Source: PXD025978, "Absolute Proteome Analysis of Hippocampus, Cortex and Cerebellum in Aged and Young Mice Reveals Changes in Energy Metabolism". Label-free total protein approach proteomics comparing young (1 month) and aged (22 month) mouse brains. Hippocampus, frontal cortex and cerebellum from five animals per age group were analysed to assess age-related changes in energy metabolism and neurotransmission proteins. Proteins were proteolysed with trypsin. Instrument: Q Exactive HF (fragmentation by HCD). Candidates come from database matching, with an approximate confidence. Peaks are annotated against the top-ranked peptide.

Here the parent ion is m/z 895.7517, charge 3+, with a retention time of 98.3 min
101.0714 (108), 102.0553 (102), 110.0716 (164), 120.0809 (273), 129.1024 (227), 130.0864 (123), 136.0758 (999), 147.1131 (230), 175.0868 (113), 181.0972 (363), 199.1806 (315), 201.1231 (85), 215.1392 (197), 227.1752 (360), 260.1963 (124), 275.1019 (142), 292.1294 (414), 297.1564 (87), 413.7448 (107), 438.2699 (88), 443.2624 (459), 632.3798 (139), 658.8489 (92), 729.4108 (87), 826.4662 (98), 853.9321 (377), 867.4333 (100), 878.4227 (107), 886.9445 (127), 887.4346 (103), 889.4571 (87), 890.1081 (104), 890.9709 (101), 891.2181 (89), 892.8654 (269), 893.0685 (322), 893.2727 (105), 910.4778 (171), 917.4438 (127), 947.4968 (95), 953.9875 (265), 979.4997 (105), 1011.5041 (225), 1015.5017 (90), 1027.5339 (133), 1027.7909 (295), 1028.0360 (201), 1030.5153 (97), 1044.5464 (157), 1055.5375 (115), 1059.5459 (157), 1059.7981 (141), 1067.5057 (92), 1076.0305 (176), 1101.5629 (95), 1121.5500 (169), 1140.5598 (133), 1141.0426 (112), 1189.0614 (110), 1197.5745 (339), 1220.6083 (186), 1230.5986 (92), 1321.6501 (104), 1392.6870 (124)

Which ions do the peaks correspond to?
101.0714: imm(Q) | 102.0553: imm(E) | 129.1024: y1-H2O | 130.0864: y1-NH3 | 136.0758: imm(Y) | 147.1131: y1 | 260.1963: y2 | 275.1019: b2-NH3 | 292.1294: b2 | 853.9321: y16++ | 910.4778: y17++ | 953.9875: y18++ | 1011.5041: y19++ | 1067.5057: y20-NH3++ | 1076.0305: y20++ | 1121.5500: y9 | 1140.5598: y21++ | 1189.0614: y22-NH3++ | 1197.5745: y22++ | 1220.6083: y10 | 1321.6501: y11 | 1392.6870: y12

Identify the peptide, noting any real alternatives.
YQNEEDSLGGSLATVCDINREMLK
Probability: 90%

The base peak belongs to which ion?
m/z 136.0758, ion imm(Y), the immonium ion of tyrosine.